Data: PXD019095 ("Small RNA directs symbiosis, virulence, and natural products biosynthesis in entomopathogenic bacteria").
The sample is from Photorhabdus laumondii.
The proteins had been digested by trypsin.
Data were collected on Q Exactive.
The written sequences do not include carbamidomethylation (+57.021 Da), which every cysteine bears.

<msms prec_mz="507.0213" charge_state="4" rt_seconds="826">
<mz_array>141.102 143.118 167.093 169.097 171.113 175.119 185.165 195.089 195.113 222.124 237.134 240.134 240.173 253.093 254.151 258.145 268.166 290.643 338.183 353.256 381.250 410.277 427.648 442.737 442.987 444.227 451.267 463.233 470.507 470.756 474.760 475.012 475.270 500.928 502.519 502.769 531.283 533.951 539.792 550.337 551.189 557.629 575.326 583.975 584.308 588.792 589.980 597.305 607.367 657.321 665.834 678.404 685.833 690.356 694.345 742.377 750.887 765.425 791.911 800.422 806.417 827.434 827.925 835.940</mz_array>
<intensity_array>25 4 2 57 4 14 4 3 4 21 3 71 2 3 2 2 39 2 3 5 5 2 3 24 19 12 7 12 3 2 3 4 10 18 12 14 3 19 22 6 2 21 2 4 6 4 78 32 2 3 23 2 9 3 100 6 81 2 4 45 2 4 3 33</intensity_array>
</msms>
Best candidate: EKPAVLGHDEAAYAKNRR
Estimated probability: 99%
Formula: C87H141N29O27; Theoretical neutral mass: 2024.0552 Da; Mass error: +0.5 ppm; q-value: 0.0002; From protein: Peptidoglycan-associated lipoprotein (pal, A0A6L9JI69); Protein positions: 144-161; Taxon: Photorhabdus laumondii; Order not fixed by the main ion series: A11-R17
Marked peaks: 175.119 [y1]; 475.270 [y8++]; 539.792 [y9++]; 597.305 [y10++]; 665.834 [y11++]; 444.227 [y11+++]; 694.345 [y12++]; 463.233 [y12+++]; 750.887 [y13++]; 500.928 [y13+++]; 800.422 [y14++]; 533.951 [y14+++]; 835.940 [y15++]; 557.629 [y15+++]; 589.980 [y16+++]; 442.737 [y16++++]; 474.760 [y17++++]; 258.145 [b2]; 531.283 [y9-NH3++]; 588.792 [y10-NH3++]; 657.321 [y11-NH3++]; 685.833 [y12-NH3++]; 742.377 [y13-NH3++]; 791.911 [y14-NH3++]; 827.434 [y15-NH3++]; 240.134 [b2-H2O]; 169.097 [b3-H2O++]; 254.151 [b5-H2O++]; 502.519 [precursor-H2O++++]; 502.769 [precursor-NH3++++]; 143.118 [internal AV-CO]; 167.093 [internal GH-CO]; 171.113 [internal AV]; 195.089 [internal GH]; 253.093 [internal HD]; 268.166 [internal PAV]; 381.250 [internal PAVL]; 575.326 [internal PAVLGH]; 442.987 [y16++++ isotope]; 475.012 [y17++++ isotope]; 827.925 [y15-NH3++ isotope]